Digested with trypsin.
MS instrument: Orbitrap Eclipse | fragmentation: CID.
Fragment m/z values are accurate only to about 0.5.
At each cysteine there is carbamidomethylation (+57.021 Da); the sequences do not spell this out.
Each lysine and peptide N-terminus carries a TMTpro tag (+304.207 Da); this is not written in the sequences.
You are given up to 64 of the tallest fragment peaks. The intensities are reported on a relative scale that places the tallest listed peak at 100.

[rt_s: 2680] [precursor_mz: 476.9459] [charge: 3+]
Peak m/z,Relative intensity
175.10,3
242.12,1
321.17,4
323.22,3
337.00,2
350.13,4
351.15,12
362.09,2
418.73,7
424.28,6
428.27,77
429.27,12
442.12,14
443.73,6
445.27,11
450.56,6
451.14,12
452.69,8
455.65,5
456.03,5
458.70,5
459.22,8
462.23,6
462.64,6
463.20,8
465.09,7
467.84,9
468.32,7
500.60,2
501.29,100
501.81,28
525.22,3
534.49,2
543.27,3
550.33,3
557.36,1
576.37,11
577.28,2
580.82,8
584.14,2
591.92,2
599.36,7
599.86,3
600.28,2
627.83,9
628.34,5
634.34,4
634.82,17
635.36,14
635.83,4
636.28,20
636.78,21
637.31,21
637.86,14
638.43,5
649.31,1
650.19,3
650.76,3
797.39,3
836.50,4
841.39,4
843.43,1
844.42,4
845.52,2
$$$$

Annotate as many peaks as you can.
mz,ion
175.10,y1 +R
428.27,y4 +PVG
543.27,y5 +D
463.20,b2 +GT
576.37,b3 +L
443.73,b6 2+ +PGR
501.29,b7 2+ +D
599.36,b9 2+ +PV
627.83,b10 2+ +G
445.27,b2-H2O
429.27,y4 iso1
577.28,b3 iso1

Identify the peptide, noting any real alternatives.
GTLPGRDPVGR
Conf.: confident
Other contenders: nothing close

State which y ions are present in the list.
y1, y4 and y5.

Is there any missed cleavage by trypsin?
The chain stayed uncut after R6, which makes 1.

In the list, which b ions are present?
b2, b3, b6, b7, b9 and b10.